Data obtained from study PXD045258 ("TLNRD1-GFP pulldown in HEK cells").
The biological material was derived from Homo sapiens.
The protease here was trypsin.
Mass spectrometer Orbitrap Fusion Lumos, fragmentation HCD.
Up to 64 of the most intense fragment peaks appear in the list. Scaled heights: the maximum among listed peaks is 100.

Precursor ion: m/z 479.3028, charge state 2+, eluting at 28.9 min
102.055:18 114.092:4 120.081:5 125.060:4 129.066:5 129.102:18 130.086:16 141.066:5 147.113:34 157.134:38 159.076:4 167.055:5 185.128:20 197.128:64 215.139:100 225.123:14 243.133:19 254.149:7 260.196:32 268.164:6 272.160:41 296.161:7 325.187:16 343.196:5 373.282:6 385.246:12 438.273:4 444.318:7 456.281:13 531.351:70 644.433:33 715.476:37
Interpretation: ELALSALLK
Estimated probability: 0.99
Could also be: none
Monoisotopic mass: 956.5906 Da | Mass error: +0.4 ppm | Backbone bonds with an ion: 7 of 8 | Protein match: Nucleolar complex protein 4 homolog (NOC4L, Q9BVI4) | Position in protein: 116-124 | Taxon: Homo sapiens | Order taken from the database: E1-L2
Peak identities: [(102.055, "a1"), (129.102, "y1-H2O"), (130.086, "y1-NH3"), (141.066, "int. SA-H2O"), (147.113, "y1"), (157.134, "int. LA-CO"), (159.076, "int. SA"), (185.128, "int. LA"), (215.139, "a2"), (225.123, "b2-H2O"), (243.133, "b2"), (254.149, "int. ALS-H2O"), (260.196, "y2"), (272.160, "int. ALS"), (296.161, "b3-H2O"), (343.196, "int. ALSA"), (373.282, "y3"), (385.246, "int. LALS"), (444.318, "y4"), (531.351, "y5"), (644.433, "y6"), (715.476, "y7")]